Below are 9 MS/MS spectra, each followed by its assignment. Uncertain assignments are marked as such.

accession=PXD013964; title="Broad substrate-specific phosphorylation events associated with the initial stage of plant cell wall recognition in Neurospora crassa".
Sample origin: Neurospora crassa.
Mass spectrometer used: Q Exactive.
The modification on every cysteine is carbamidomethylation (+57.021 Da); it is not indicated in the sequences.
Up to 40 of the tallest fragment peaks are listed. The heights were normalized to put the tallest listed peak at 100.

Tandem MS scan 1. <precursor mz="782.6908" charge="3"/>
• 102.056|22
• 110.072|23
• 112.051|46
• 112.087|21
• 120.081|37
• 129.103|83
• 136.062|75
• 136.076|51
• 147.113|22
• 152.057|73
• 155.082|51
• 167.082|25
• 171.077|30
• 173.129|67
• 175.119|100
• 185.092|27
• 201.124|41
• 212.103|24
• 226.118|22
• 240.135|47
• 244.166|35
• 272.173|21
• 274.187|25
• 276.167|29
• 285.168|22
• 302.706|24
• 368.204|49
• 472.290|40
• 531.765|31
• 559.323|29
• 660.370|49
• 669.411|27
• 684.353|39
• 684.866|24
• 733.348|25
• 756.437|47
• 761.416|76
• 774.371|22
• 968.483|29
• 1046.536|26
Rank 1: unassigned

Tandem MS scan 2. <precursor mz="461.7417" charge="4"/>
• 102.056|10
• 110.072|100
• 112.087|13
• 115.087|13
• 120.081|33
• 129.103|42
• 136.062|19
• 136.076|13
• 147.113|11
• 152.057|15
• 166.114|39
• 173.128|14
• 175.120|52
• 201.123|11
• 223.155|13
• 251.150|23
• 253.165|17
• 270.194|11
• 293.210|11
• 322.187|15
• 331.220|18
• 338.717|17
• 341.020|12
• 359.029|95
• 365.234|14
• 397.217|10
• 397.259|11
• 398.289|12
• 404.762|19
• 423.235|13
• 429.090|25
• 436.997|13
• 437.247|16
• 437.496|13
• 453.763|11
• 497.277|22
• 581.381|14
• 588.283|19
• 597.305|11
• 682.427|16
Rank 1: LRKPGS[Phospho]MSLSFLDRR with an M+1 precursor
Probability correct: 85%
Runners-up: LRKPGSMS[Phospho]LSFLDRR with an M+1 precursor (confidence 15%)
Same sequence; the site is what is uncertain.
Ion assignments, assuming the first:
• 102.056|10 ?
• 110.072|100 ?
• 112.087|13 immonium R-NH3
• 115.087|13 ?
• 120.081|33 immonium F
• 129.103|42 ?
• 136.062|19 ?
• 136.076|13 ?
• 147.113|11 ?
• 152.057|15 ?
• 166.114|39 y_2++
• 173.128|14 ?
• 175.120|52 y_1+
• 201.123|11 ?
• 223.155|13 ?
• 251.150|23 ?
• 253.165|17 b_2-NH3+
• 270.194|11 b_2+
• 293.210|11 ?
• 322.187|15 ?
• 331.220|18 y_2+
• 338.717|17 ?
• 341.020|12 ?
• 359.029|95 ?
• 365.234|14 ?
• 397.217|10 y_6++
• 397.259|11 ?
• 398.289|12 b_3+
• 404.762|19 ?
• 423.235|13 ?
• 429.090|25 ?
• 436.997|13 parent-H3PO4++++
• 437.247|16 parent-H3PO4++++ isotope
• 437.496|13 parent-H3PO4++++ 2nd isotope
• 453.763|11 y_7++
• 497.277|22 y_8++
• 581.381|14 ?
• 588.283|19 ?
• 597.305|11 y_10-H3PO4++
• 682.427|16 ?

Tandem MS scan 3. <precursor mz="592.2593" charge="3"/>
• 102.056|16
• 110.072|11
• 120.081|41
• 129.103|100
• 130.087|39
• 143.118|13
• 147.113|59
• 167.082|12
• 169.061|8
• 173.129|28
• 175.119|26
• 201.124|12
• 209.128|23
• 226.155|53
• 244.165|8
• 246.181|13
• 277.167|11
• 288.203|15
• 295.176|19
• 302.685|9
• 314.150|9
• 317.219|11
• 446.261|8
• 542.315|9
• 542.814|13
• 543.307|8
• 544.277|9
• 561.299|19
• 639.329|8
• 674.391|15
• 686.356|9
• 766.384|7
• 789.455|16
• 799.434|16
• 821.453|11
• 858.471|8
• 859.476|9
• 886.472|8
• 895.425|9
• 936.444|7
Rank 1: unassigned

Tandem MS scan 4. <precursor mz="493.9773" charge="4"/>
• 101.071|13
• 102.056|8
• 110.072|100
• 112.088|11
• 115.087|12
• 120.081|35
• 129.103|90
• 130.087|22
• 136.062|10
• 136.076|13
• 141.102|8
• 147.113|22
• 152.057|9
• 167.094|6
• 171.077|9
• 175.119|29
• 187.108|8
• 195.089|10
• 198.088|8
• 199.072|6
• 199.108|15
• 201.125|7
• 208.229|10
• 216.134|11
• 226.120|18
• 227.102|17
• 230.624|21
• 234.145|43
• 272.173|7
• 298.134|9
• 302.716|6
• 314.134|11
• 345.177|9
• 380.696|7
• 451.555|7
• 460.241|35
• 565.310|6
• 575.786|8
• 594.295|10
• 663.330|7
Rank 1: no confident match

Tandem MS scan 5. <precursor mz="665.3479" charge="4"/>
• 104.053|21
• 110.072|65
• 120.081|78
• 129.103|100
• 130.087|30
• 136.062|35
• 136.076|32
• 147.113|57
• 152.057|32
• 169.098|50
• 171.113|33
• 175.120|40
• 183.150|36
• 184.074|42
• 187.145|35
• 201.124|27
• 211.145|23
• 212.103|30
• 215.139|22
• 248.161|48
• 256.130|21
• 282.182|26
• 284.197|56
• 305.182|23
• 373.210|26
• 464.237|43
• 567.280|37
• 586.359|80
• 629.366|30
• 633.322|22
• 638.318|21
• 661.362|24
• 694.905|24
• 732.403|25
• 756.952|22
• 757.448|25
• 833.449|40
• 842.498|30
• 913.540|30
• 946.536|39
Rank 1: not identified

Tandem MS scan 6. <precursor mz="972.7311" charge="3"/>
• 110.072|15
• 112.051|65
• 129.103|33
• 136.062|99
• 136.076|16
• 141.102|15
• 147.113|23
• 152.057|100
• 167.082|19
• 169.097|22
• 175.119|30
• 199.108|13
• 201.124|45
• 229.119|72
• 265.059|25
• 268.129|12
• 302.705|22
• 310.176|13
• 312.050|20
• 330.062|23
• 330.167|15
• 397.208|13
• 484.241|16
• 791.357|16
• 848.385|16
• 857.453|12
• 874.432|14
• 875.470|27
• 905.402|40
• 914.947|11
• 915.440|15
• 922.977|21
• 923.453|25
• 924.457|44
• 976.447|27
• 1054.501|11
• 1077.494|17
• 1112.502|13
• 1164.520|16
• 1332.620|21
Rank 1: no confident match

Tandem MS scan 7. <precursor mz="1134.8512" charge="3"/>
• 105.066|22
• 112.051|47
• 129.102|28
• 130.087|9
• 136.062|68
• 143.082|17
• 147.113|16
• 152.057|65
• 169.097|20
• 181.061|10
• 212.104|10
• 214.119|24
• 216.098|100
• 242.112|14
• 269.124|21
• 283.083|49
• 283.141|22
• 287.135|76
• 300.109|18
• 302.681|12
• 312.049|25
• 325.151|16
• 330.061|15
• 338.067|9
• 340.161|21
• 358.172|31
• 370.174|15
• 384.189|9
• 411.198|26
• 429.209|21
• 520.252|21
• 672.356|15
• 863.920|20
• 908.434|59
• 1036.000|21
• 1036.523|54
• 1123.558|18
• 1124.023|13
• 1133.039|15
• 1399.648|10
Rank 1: no reliable match

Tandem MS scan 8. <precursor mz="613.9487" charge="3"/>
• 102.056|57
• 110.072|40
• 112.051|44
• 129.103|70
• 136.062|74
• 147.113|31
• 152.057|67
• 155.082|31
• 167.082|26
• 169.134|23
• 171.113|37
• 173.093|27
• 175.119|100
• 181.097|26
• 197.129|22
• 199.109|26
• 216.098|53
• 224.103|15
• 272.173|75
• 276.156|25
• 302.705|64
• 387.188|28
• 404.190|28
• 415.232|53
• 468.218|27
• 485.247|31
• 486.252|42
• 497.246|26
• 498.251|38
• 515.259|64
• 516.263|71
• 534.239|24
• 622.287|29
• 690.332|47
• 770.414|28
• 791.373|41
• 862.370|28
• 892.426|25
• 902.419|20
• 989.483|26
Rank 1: ATS[Phospho]PTAELPTTGVEEEK
Probability correct: 80%
Runners-up: ATSPT[Phospho]AELPTTGVEEEK (confidence 15%)
Same sequence; the site is what is uncertain.
Ion assignments, assuming the first:
• 102.056|57 immonium E
• 110.072|40 ?
• 112.051|44 ?
• 129.103|70 y_1-H2O+
• 136.062|74 ?
• 147.113|31 y_1+
• 152.057|67 ?
• 155.082|31 b_2-H2O+
• 167.082|26 ?
• 169.134|23 ?
• 171.113|37 ?
• 173.093|27 b_2+
• 175.119|100 ?
• 181.097|26 ?
• 197.129|22 ?
• 199.109|26 ?
• 216.098|53 ?
• 224.103|15 ?
• 272.173|75 ?
• 276.156|25 y_2+
• 302.705|64 ?
• 387.188|28 y_3-H2O+
• 404.190|28 ?
• 415.232|53 ?
• 468.218|27 ?
• 485.247|31 ?
• 486.252|42 ?
• 497.246|26 ?
• 498.251|38 ?
• 515.259|64 ?
• 516.263|71 ?
• 534.239|24 y_4+
• 622.287|29 ?
• 690.332|47 y_6+
• 770.414|28 ?
• 791.373|41 y_7+
• 862.370|28 ?
• 892.426|25 y_8+
• 902.419|20 ?
• 989.483|26 y_9+

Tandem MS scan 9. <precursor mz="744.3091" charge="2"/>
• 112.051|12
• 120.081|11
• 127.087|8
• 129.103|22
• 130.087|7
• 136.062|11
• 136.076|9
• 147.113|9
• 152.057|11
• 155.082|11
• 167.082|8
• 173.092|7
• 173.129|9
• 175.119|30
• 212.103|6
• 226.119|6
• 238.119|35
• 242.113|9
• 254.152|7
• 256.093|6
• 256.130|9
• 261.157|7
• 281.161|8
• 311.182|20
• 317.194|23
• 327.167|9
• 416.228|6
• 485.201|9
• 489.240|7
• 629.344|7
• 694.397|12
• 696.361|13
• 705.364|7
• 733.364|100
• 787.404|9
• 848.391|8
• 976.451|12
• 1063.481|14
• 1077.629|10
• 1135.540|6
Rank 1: ATT[Phospho]ASGADPFGDAAR
Probability correct: 80%
Runners-up: AT[Phospho]TASGADPFGDAAR (confidence 15%)
Same sequence; the site is what is uncertain.
Ion assignments, assuming the first:
• 112.051|12 ?
• 120.081|11 immonium F
• 127.087|8 ?
• 129.103|22 ?
• 130.087|7 ?
• 136.062|11 ?
• 136.076|9 ?
• 147.113|9 ?
• 152.057|11 ?
• 155.082|11 b_2-H2O+
• 167.082|8 ?
• 173.092|7 b_2+
• 173.129|9 ?
• 175.119|30 y_1+
• 212.103|6 ?
• 226.119|6 ?
• 238.119|35 ?
• 242.113|9 ?
• 254.152|7 ?
• 256.093|6 ?
• 256.130|9 b_3-H3PO4+
• 261.157|7 ?
• 281.161|8 ?
• 311.182|20 ?
• 317.194|23 y_3+
• 327.167|9 b_4-H3PO4+
• 416.228|6 ?
• 485.201|9 ?
• 489.240|7 y_5+
• 629.344|7 ?
• 694.397|12 ?
• 696.361|13 ?
• 705.364|7 ?
• 733.364|100 y_7+
• 787.404|9 ?
• 848.391|8 y_8+
• 976.451|12 y_10+
• 1063.481|14 y_11+
• 1077.629|10 ?
• 1135.540|6 ?